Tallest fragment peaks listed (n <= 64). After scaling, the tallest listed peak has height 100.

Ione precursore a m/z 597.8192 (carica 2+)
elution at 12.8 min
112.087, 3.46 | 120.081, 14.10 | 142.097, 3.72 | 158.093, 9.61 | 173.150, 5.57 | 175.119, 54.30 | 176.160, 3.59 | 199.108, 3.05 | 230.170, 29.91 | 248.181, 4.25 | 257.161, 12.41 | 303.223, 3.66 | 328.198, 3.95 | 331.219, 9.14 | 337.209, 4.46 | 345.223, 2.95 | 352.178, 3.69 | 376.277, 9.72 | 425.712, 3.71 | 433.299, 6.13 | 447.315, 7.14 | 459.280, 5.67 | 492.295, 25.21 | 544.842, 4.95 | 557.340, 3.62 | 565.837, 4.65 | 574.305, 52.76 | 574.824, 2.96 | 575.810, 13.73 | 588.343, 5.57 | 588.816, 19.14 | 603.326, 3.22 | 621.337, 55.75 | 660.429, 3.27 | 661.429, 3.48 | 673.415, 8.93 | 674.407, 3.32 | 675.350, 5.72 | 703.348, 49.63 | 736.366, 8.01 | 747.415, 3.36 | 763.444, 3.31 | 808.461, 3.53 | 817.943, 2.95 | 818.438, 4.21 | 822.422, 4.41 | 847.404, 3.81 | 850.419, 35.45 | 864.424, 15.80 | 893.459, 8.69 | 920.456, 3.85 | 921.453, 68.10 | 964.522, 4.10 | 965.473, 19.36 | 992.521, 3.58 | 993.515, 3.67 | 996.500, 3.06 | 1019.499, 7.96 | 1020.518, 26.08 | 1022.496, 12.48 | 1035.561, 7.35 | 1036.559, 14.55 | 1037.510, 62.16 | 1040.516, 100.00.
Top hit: (tmt)-TQDEFAVR
Reliability: very strong
Chemical formula: C49[13C]4H84N13[15N]O17
Theoretical neutral mass: 1193.6243 Da
Precursor error: -0.4 ppm
Bond coverage: 7 of 7
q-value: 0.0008
Source protein: acetyl-CoA C-acyltransferase (CHLRE_17g723650v5, A8J6J6)
Organism: Chlamydomonas reinhardtii
Precursor neutral mass: 1193.624 Da
Order not shown by the fragments: none
Ion assignments: 112.087: imm(R-17) | 120.081: imm(F) | 158.093: y1-17 | 175.119: y1 | 230.170: whole tag | 257.161: y2-17 | 303.223: a1 | 328.198: y3-17 | 331.219: b1 | 345.223: y3 | 459.280: b2 | 492.295: y4 | 574.305: b3 | 588.816: precursor-18^2 | 603.326: y5-18 | 621.337: y5 | 675.350: a4 | 703.348: b4 | 736.366: y6 | 822.422: a5 | 847.404: y7-17 | 850.419: b5 | 864.424: y7 | 893.459: a6 | 921.453: b6 | 992.521: a7 | 1020.518: b7

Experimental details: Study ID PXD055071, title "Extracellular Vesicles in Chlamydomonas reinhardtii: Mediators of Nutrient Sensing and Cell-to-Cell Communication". The origin of the sample is Chlamydomonas reinhardtii. Experimental condition: material: extracellular vesicles from culture medium. The proteins had been digested by trypsin. Fragmentation by HCD; spectra measured on Orbitrap Fusion.